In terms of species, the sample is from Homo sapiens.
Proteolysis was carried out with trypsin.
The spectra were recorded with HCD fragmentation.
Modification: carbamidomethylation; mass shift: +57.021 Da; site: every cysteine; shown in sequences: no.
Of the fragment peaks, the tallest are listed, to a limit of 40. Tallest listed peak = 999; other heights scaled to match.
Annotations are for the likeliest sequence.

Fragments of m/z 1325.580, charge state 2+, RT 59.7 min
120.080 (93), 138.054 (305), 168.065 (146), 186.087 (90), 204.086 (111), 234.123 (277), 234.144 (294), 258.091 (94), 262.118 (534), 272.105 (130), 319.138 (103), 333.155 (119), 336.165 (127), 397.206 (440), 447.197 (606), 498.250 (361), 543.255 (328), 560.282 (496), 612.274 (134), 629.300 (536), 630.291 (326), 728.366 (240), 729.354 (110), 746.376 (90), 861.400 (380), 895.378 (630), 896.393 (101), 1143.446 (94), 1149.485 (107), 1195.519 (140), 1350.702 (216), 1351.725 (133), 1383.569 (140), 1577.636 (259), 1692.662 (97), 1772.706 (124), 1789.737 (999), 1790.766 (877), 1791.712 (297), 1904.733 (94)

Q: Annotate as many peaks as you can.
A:
mz,ion
234.144,y2 +SK
397.206,y3 +Y
498.250,y4 +T
629.300,y5 +M
728.366,y6 +V
1149.485,y10
1383.569,y12 +SF
1577.636,y14 +GH
1692.662,y15 +N(deam)
1789.737,y16 +P
895.378,y16^2
1904.733,y17 +D
262.118,b2 +NF
319.138,b3 +G
447.197,b4 +Q
560.282,b5 +L
746.376,b7 +SV
861.400,b8 +D
612.274,y5-17
1772.706,y16-17
543.255,b5-17
630.291,b6-17
729.354,b7-17
234.123,a2
186.087,internal GQ
333.155,internal FGQ
120.080,imm. F

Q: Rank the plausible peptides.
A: NFGQLSVDPN(deam)GHSFCSSSVMTYSK
Estimated probability: 99%

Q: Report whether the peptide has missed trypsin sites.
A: No, none.

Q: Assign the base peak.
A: The annotation at m/z 1789.737 is y16, which stands for the last 16 residues (PNGHSFCSSSVMTYSK), charge 1+.